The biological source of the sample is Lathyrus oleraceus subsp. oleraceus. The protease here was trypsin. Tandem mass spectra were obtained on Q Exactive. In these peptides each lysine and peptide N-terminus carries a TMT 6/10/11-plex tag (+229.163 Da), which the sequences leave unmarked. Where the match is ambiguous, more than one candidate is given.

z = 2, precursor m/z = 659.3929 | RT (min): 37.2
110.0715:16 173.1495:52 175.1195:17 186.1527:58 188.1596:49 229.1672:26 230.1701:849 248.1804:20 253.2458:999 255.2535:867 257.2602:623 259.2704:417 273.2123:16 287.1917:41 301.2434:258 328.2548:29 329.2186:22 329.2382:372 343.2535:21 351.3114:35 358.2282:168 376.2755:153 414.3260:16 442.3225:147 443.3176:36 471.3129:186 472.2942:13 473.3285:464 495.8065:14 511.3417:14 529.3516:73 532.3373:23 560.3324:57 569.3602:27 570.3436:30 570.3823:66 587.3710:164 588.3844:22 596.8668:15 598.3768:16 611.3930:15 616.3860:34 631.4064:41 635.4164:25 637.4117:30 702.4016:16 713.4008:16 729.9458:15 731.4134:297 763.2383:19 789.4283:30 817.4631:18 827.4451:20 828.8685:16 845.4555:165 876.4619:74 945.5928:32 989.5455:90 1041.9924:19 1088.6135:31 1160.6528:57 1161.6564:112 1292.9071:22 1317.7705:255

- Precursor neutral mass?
  (m/z − 1.00728) × 2 = 1316.771 Da.

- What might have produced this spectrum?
  1. VLSSDNPK [0.99]

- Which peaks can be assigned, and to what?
  whole tag at 230.1701, a1+ at 301.2434, b1+ at 329.2382, y1+ at 376.2755, a2+ at 414.3260, b2+ at 442.3225, y2+ at 473.3285, b3-H2O+ at 511.3417, b3+ at 529.3516, y3-H2O+ at 569.3602, y3-NH3+ at 570.3436, y3+ at 587.3710, b4-H2O+ at 598.3768, b4+ at 616.3860, y4+ at 702.4016, b5-H2O+ at 713.4008, b5+ at 731.4134, y5+ at 789.4283, a6+ at 817.4631, b6-H2O+ at 827.4451, b6+ at 845.4555, y6+ at 876.4619, y7+ at 989.5455, precursor+ at 1317.7705

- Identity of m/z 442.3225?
  m/z 442.3225 is labelled b2+, which refers to the first 2 residues (VL), charge 1+.

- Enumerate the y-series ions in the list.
  y1, y2, y3, y4, y5, y6 and y7.